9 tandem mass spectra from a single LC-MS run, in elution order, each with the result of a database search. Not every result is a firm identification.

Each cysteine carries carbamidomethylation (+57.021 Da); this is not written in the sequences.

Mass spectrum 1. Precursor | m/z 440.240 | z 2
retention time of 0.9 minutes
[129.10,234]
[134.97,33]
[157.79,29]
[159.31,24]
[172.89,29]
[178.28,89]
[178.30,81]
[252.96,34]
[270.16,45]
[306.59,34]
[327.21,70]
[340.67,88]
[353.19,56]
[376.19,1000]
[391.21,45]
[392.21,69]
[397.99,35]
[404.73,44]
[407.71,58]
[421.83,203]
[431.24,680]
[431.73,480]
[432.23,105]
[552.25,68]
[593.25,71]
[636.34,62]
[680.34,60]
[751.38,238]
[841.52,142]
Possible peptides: no reliable match

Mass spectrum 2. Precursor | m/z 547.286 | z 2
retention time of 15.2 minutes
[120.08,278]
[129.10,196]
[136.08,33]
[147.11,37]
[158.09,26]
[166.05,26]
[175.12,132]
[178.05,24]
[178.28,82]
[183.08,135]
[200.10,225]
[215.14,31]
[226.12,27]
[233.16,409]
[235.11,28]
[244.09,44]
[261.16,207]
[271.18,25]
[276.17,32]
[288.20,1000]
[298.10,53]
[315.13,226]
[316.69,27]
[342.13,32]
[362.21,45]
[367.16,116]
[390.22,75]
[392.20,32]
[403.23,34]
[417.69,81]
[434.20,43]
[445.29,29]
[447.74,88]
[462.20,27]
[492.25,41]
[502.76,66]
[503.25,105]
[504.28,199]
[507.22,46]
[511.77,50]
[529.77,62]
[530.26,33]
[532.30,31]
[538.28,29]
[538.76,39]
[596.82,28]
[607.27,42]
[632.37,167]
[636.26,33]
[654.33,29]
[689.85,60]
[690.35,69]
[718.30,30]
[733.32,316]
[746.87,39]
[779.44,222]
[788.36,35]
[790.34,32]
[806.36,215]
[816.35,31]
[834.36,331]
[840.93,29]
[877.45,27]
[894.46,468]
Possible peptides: no peptide assigned
Some peaks fit a peptide that may have been co-isolated: FITPEDMNK, charge 2, m/z 547.76; its peaks: y1+ 147.11, b2+ 261.16, b3+ 362.21, y3+ 392.20, y4+ 507.22, y5+ 636.26, y6+ 733.32, y7+ 834.36

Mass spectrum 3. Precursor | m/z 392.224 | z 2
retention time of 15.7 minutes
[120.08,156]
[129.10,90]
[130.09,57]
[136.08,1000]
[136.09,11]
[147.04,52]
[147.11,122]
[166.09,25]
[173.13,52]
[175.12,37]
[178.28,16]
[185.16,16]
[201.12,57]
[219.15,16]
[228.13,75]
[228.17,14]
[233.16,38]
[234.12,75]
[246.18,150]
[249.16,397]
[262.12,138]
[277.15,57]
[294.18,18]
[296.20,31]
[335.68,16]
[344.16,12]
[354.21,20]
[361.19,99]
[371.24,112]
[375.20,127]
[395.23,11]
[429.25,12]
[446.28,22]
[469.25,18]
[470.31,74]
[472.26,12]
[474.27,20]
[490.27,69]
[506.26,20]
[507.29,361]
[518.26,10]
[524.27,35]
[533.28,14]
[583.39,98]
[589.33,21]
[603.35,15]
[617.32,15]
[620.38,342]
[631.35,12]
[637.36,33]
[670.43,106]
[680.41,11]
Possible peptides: no reliable match

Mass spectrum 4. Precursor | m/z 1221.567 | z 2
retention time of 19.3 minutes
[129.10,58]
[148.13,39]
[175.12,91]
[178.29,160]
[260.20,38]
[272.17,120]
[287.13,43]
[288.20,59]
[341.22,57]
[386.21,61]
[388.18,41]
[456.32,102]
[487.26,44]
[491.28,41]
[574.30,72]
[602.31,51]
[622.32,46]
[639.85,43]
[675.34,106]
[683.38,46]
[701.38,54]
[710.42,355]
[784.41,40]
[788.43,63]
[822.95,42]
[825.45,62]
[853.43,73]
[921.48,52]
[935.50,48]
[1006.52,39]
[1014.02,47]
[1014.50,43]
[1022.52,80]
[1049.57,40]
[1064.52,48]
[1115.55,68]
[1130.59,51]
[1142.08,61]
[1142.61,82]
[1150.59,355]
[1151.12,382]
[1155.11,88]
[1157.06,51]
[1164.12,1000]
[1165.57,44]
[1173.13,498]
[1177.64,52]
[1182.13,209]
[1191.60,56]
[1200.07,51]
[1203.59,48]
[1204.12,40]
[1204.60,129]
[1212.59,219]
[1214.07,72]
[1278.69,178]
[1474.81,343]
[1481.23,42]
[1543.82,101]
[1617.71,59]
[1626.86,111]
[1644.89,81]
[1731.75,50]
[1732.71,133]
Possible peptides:
#1 ESEMGPAMAEMKPHQLENGLSR - 80%
Matched peaks:
* 175.12 = y1+
* 675.34 = y6+
* 788.43 = y7+
* 1150.59 = y10+
* 1278.69 = y11+
* 639.85 = y11++
* 1157.06 = y21++

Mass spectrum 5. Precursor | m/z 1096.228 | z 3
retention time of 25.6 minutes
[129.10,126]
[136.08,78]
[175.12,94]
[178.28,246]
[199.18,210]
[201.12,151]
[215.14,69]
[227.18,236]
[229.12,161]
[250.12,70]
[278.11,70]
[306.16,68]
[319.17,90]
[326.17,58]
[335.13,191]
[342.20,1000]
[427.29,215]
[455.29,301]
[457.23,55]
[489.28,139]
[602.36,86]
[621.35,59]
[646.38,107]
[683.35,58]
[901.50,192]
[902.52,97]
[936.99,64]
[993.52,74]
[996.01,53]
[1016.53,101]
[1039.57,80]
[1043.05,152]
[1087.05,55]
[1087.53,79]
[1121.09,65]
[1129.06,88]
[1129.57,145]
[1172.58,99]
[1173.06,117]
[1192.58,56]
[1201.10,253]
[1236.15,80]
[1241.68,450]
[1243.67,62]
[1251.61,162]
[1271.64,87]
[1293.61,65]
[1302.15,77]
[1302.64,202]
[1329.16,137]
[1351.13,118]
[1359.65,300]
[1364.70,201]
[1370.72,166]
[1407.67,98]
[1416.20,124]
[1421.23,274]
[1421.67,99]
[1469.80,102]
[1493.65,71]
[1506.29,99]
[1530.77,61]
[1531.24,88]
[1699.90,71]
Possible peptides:
#1 IIDIIDTTGSGDVNTATEVEPKDGEIIGLSGR as its M+1 isotope - 90%
PTMs: none
Matched peaks:
* 175.12 = y1+
* 319.17 = y3+
* 489.28 = y5+
* 602.36 = y6+
* 901.50 = y9+
* 1016.53 = y10+
* 1241.68 = y12+
* 621.35 = y12++
* 1370.72 = y13+
* 1469.80 = y14+
* 1699.90 = y16+
* 993.52 = y19++
* 1043.05 = y20++
* 1129.06 = y22++
* 1172.58 = y23++
* 1201.10 = y24++
* 1251.61 = y25++
* 1302.15 = y26++
* 1359.65 = y27++
* 1416.20 = y28++
* 227.18 = b2+
* 342.20 = b3+
* 455.29 = b4+
* 1192.58 = y24-NH3++
* 1293.61 = y26-NH3++
* 1351.13 = y27-NH3++
* 1407.67 = y28-NH3++
* 199.18 = a2+
* 427.29 = a4+
* 201.12 = internal LS
* 229.12 = internal ID
* 326.17 = internal VEP
* 457.23 = internal DIID
* 1129.57 = y22++ M+1
* 1302.64 = y26++ M+1

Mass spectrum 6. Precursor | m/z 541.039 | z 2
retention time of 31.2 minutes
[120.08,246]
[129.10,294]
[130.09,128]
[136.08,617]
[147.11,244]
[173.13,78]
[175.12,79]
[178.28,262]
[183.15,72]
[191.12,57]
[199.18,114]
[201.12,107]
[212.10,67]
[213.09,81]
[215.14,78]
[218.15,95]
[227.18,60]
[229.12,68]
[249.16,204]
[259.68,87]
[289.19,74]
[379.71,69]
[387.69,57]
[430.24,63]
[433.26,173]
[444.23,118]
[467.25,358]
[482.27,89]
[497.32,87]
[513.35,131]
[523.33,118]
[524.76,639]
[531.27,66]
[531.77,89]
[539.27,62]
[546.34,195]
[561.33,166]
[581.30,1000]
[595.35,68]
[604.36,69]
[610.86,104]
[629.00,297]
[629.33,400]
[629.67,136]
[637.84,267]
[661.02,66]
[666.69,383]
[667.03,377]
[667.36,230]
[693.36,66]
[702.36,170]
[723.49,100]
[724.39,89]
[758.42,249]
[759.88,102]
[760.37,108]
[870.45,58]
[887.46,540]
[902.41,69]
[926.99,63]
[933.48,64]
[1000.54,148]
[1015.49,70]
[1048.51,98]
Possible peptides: none found

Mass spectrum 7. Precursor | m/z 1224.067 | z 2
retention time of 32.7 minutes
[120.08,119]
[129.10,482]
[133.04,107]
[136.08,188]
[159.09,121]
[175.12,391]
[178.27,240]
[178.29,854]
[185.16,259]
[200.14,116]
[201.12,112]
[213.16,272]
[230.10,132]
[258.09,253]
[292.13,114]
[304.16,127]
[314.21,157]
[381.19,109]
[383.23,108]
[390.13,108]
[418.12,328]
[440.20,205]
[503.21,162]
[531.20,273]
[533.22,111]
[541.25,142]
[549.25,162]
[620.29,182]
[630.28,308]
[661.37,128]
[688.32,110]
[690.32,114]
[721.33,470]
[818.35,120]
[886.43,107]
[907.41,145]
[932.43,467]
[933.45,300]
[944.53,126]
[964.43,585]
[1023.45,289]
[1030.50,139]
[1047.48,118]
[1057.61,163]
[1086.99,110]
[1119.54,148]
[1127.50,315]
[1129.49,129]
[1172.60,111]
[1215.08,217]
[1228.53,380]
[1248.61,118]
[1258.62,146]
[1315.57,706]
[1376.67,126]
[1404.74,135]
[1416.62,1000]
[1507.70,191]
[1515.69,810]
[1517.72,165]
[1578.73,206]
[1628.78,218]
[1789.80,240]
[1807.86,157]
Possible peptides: unidentified
Some peaks fit a peptide that may have been co-isolated: LVTSPCCIVTSTYGWTANMER, charge 2, m/z 1223.56; its peaks: y1+ 175.12, b2+ 213.16, y2+ 304.16, b3+ 314.21, y4+ 549.25, y5+ 620.29, y6+ 721.33, b7+ 818.35, y7+ 907.41, y8+ 964.43, y9+ 1127.50, y11+ 1315.57, y12+ 1416.62, y13+ 1515.69, y14+ 1628.78

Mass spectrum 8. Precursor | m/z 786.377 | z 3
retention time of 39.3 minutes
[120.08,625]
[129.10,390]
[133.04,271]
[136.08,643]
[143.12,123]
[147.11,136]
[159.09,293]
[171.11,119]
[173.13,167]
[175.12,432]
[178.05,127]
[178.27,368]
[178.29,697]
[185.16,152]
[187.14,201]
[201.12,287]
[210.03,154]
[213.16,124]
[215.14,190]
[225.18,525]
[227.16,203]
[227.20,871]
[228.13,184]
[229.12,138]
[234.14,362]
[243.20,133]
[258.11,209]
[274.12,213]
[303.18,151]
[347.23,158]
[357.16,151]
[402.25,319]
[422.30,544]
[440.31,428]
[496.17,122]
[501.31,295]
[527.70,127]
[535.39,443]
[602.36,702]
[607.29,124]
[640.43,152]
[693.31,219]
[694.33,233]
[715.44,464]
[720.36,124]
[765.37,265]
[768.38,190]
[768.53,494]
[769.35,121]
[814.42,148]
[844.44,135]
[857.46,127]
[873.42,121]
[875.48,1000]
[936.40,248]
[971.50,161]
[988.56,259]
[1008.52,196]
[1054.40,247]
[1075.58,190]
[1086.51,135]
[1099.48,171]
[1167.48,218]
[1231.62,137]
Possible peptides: no reliable match
Some peaks fit a peptide that may have been co-isolated: MGFCSVQEDINSLCLTVVQR, charge 3, m/z 786.04; its peaks: y1+ 175.12, y2+ 303.18, y3+ 402.25, b4+ 496.17, y4+ 501.31, y5+ 602.36, y6+ 715.44, y7+ 875.48, y8+ 988.56, b9+ 1054.40, b10+ 1167.48

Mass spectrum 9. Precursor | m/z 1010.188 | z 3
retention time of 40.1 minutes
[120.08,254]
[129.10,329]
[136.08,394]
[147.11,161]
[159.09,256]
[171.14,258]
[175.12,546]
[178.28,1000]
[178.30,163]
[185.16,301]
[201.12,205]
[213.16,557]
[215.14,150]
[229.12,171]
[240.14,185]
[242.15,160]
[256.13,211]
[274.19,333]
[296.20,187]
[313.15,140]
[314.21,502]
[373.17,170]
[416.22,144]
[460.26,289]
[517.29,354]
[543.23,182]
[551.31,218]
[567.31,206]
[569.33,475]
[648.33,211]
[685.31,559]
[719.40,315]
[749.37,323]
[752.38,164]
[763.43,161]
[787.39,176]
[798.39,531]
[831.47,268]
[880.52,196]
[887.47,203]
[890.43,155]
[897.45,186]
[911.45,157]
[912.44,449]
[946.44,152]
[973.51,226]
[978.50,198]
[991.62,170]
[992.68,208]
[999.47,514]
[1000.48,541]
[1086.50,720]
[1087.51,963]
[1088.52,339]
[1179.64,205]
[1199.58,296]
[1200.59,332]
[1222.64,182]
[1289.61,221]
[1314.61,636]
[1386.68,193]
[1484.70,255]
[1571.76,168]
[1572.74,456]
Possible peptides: no reliable match

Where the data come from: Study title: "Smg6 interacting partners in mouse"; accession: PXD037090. organism=Mus musculus. Recorded for this sample: material: chromatoid body from testis; genotype: Smg6 germ-cell conditional knockout (Ngn3-Cre); extract: DDX4 immunoprecipitation (chromatoid body isolation). Digestion was done with trypsin. Setup: LTQ Orbitrap Elite, HCD.